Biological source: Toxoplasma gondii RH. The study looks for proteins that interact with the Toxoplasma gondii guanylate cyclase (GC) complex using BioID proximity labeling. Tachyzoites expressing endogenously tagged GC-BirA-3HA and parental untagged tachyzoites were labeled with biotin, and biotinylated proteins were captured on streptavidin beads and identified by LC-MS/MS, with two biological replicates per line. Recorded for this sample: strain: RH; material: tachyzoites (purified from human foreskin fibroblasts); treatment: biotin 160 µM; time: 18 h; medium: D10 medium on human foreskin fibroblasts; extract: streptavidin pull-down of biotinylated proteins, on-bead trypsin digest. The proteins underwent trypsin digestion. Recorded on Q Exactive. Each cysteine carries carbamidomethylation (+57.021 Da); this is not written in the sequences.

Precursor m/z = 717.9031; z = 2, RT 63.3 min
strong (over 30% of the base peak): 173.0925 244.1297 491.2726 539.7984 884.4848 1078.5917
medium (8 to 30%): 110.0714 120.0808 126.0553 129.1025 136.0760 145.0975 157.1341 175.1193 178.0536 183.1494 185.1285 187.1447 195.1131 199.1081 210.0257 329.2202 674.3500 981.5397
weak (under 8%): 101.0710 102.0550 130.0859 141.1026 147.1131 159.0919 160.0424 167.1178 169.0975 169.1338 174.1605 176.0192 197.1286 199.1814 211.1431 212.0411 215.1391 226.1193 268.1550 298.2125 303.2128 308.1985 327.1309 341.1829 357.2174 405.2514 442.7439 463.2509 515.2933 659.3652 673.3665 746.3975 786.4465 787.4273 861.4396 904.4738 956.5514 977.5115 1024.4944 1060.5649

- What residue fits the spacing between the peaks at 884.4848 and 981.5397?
  It works out to 97.0549, which fits proline (P) (residue mass 97.0528).

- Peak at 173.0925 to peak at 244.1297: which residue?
  The distance between the peaks is 71.0372, which fits the residue mass of alanine (A), 71.0371.

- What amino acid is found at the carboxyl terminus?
  R, arginine.

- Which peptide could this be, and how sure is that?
  TAAIPPPLPSSVER, probability 99%

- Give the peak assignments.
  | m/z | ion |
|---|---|
| 102.0550 | imm E |
| 145.0975 | a2 |
| 157.1341 | AI-CO internal |
| 167.1178 | PP-CO internal |
| 173.0925 | b2 |
| 175.1193 | y1 |
| 183.1494 | IP-CO internal |
| 185.1285 | AI internal |
| 195.1131 | PP internal |
| 211.1431 | IP internal |
| 226.1193 | b3-H2O |
| 244.1297 | b3 |
| 308.1985 | IPP internal |
| 329.2202 | a4 |
| 357.2174 | b4 |
| 405.2514 | IPPP internal |
| 442.7439 | y8++ |
| 491.2726 | y9++ |
| 539.7984 | y10++ |
| 674.3500 | y6 |
| 787.4273 | y7 |
| 884.4848 | y8 |
| 981.5397 | y9 |
| 1078.5917 | y10 |

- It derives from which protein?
  pyruvate carboxylase (BN1205_032410, V4YQK1), residues 709 to 722.

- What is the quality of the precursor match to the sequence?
  Error +2.7 ppm vs. calculated m/z 717.9012.